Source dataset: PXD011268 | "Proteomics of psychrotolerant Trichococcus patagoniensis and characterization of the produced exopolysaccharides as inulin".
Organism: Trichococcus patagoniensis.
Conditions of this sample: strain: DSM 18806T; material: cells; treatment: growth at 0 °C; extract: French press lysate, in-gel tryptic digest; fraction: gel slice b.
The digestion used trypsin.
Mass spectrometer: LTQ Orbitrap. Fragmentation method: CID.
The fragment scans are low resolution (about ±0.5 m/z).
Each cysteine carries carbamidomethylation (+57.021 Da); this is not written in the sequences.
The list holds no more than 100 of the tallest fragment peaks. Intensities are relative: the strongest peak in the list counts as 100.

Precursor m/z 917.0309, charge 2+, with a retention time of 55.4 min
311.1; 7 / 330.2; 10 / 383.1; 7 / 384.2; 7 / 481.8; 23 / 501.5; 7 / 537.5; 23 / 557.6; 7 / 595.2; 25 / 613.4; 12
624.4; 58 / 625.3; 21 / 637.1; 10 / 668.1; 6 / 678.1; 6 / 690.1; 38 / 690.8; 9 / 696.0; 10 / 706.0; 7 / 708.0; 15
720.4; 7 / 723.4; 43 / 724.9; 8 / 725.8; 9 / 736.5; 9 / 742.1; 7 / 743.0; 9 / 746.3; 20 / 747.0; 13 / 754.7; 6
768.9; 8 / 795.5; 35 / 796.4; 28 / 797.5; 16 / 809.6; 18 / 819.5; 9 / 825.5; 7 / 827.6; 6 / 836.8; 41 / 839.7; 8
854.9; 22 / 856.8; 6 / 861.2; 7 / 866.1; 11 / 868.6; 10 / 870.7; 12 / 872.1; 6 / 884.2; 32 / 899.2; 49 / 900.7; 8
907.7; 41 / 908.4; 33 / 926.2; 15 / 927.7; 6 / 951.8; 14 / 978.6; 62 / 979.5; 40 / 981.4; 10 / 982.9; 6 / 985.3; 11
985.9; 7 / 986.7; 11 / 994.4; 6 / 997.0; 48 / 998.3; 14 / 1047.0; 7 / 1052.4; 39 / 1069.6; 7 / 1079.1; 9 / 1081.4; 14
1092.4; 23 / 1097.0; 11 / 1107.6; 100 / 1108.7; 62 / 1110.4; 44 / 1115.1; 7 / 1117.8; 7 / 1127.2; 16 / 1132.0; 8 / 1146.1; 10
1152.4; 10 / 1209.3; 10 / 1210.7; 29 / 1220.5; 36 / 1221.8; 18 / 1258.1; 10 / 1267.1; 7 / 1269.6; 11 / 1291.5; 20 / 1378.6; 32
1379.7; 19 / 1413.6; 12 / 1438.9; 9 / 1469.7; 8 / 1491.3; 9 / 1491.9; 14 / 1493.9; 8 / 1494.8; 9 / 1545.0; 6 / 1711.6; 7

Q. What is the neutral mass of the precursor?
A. The calculation (m/z − 1.00728) × 2 returns 1832.047 Da.

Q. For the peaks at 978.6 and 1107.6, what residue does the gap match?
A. The spacing of 129.0 matches glutamate (E), whose residue mass is 129.0.

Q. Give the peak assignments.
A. y4 (537.5); y5 (624.4); y6 (723.4); y8 (907.7); y9 (978.6); y10 (1107.6); y11 (1220.5); y13 (1378.6); y13 2+ (690.1); y14 (1491.9); b6 (613.4); y7-NH3 (819.5); b6-H2O (595.2); a8 (827.6); precursor-H2O 2+ (908.4); y5 isotope (625.3); y9 isotope (979.5); y10 isotope (1108.7); y13 isotope (1379.7)

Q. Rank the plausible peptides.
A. EIVISALEAALVSAYKR
Confidence in the match: 0.99
Runners-up: none

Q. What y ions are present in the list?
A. y4, y5, y6, y8, y9, y10, y11, y13 and y14.